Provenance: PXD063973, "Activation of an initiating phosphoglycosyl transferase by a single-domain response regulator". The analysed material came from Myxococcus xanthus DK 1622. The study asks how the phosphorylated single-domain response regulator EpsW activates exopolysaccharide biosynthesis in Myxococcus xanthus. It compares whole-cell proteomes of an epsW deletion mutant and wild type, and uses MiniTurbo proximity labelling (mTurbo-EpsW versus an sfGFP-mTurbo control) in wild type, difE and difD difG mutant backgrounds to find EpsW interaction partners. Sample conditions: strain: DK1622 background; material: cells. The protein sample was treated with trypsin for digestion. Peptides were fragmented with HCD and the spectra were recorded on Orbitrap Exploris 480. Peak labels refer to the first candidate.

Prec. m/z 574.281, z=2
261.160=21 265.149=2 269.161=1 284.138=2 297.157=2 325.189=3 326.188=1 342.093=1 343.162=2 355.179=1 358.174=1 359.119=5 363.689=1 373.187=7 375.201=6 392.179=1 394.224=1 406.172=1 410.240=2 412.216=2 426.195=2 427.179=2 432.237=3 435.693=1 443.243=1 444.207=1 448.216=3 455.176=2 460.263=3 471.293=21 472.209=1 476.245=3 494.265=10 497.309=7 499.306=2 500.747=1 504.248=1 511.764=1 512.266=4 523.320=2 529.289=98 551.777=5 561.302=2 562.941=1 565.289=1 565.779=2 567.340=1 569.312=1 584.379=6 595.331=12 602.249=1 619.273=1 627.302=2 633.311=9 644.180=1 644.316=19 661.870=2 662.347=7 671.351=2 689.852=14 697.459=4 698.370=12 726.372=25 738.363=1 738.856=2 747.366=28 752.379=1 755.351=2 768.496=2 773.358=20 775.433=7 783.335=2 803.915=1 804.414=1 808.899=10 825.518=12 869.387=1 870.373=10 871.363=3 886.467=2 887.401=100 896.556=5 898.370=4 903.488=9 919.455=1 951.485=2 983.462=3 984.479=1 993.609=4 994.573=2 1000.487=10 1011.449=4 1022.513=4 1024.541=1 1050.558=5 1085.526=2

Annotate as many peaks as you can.
y(3) (432.237) | y(4) (529.289) | y(4)++ (265.149) | y(5) (644.316) | y(6) (773.358) | y(7) (887.401) | y(7)++ (444.207) | y(8) (1000.487) | y(8)++ (500.747) | b(2) (261.160) | b(3) (375.201) | b(4) (504.248) | b(5) (619.273) | y(4)-NH3 (512.266) | y(6)-H2O (755.351) | y(7)-H2O (869.387) | y(7)-NH3 (870.373) | y(7)-NH3++ (435.693) | y(8)-NH3 (983.462) | b(3)-NH3 (358.174) | b(5)-NH3 (602.249) | internal-PW (284.138) | internal-PWA (355.179) | internal-NED (359.119)

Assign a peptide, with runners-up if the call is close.
FLNEDPWAR, 0.99
Further peaks fit a co-eluting peptide: VRPAGGGMPAGALLPQVK (3+), giving y(4) (471.293) | y(5) (584.379) | b(7) (595.331) | y(6) (697.459) | b(8) (726.372) | y(7) (768.496) | y(8) (825.518) | y(9) (896.556) | b(11) (951.485) | y(10) (993.609)